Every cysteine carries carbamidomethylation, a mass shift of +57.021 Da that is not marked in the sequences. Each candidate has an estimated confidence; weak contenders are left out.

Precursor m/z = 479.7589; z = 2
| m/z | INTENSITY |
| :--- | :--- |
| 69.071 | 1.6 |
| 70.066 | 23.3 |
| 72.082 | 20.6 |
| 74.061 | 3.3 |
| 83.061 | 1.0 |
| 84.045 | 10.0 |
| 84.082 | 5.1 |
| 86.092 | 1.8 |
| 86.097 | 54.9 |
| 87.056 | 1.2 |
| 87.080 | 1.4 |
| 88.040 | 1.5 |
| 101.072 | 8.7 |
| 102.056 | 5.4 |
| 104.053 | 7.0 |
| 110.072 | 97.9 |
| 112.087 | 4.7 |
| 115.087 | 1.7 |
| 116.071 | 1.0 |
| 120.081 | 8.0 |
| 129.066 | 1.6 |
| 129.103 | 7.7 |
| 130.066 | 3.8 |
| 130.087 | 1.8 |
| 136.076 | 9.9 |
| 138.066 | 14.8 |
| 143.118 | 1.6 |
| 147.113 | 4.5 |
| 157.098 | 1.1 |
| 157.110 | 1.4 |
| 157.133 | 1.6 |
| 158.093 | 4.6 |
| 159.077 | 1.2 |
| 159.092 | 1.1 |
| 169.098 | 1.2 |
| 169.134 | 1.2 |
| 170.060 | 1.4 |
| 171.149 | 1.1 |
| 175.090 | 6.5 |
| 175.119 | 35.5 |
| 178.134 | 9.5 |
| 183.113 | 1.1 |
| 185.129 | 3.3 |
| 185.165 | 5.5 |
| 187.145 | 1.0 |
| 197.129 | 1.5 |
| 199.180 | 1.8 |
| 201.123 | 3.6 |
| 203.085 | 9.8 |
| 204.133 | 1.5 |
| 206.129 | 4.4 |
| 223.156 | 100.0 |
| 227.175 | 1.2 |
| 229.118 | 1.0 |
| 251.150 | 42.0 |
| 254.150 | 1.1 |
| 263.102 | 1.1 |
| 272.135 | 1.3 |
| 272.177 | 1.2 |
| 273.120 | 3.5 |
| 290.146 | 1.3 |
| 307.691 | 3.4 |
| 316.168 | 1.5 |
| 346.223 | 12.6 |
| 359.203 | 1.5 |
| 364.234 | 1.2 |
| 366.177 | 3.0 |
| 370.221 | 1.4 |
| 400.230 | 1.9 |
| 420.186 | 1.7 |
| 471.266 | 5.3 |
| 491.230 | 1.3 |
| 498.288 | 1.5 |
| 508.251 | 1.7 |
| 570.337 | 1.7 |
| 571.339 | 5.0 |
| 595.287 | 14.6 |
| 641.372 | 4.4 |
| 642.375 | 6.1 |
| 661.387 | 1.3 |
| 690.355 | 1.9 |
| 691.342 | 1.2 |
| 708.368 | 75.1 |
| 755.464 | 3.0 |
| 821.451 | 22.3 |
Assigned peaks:
m/z 86.10: immonium L/I
m/z 88.04: immonium D
m/z 110.07: immonium H
m/z 112.09: immonium R-NH3
m/z 120.08: immonium F
m/z 157.11: y1-H2O
m/z 158.09: y1-NH3
m/z 159.08: internal SA
m/z 175.12: y1
m/z 183.11: internal LS-H2O
m/z 199.18: internal IL-CO
m/z 201.12: internal LS
m/z 223.16: a2
m/z 227.18: internal IL
m/z 251.15: b2
m/z 263.10: internal FD
m/z 272.14: y2-H2O
m/z 273.12: y2-NH3
m/z 290.15: y2
m/z 346.22: b3-H2O
m/z 364.23: b3
m/z 420.19: y3-NH3
m/z 491.23: y4-NH3
m/z 508.25: y4
m/z 595.29: y5
m/z 690.36: y6-H2O
m/z 691.34: y6-NH3
m/z 708.37: y6
m/z 821.45: y7
Suggested sequence: HILSAFDR
Reliability: 99%
Alternative assignments: none
Calculated mass: 957.5032 Da
Matched intensity: 68%
Cleavages seen: 6 of 7
From protein: Phosphate-specific transport system accessory protein PhoU (Pden_4326, A1BA46)
Protein positions: 6-13
Taxon: Paracoccus denitrificans
Residues the ladder does not order: A5-F6

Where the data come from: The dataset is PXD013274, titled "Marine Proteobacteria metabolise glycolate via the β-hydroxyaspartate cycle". The origin of the sample is Paracoccus denitrificans PD1222. Recorded for this sample: strain: PD1222; material: cells; time: mid-exponential phase; extract: SDS lysate, tryptic peptides (SP3). Proteolysis: trypsin. Instrument = Q Exactive.